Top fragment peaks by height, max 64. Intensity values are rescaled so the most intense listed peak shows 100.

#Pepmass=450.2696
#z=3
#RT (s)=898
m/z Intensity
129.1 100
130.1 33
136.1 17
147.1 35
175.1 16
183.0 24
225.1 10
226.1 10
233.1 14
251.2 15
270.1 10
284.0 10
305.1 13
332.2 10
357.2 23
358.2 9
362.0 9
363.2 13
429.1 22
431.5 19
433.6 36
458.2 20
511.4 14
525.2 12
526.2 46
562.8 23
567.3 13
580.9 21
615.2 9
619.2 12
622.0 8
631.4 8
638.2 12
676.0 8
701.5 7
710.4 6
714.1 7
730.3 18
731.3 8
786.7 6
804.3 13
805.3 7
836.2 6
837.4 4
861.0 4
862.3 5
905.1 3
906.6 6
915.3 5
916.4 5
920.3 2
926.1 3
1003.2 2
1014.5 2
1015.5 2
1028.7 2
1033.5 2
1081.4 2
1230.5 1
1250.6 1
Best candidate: KGLPDAKIPPNAK
Confidence in the match: highly likely, 95%
Modifications: none
Formula: C61H105N17O17
Precursor mass error: -0.3 ppm
Intensity explained: 30%
Backbone bonds with an ion: 6 of 12
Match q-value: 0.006
Observed mass: 1347.787 Da
Peak assignments:
| m/z | ion |
|---|---|
| 129.1 | y1-H2O |
| 526.2 | y5 |
| 147.1 | y1 |
| 429.1 | y4 |
| 511.4 | b5 |
| 332.2 | y3 |
| 710.4 | b7 |
| 920.3 | b9 |

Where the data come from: Sample species: Xenopus laevis. Sample conditions: material: egg extract; extract: biotinylated H3.3 N-terminal tail peptide pull-down, streptavidin beads. enzyme=trypsin. Instrument: Orbitrap Fusion; fragmentation: HCD. Fragments were measured at unit resolution, so match them within 0.5 m/z.